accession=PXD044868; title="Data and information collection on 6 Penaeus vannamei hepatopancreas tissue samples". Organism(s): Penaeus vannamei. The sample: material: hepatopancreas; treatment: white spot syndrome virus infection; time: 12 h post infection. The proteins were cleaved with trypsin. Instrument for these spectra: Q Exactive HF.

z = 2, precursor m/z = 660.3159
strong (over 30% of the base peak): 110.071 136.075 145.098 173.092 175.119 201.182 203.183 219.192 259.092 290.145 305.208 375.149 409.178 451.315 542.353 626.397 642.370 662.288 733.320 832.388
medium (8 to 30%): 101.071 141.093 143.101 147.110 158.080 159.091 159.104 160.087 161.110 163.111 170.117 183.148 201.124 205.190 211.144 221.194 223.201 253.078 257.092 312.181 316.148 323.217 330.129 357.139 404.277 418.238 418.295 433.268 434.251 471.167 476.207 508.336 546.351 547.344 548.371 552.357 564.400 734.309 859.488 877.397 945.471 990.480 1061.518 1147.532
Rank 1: TASDIVAWADDR
Chance of being right: 0.99
Formula: C56H86N16O21
Monoisotopic mass: 1318.6153 Da
Mass error: +1.4 ppm
Bond coverage: 8 of 11
Explained peaks: y1 at 175.119; y2 at 290.145; y4 at 476.207; y5 at 662.288; y6 at 733.320; y7 at 832.388; y8 at 945.471; y10 at 1147.532; b2 at 173.092; b4 at 375.149; b4-H2O at 357.139; a2 at 145.098; internal SDI at 316.148; immonium W at 159.091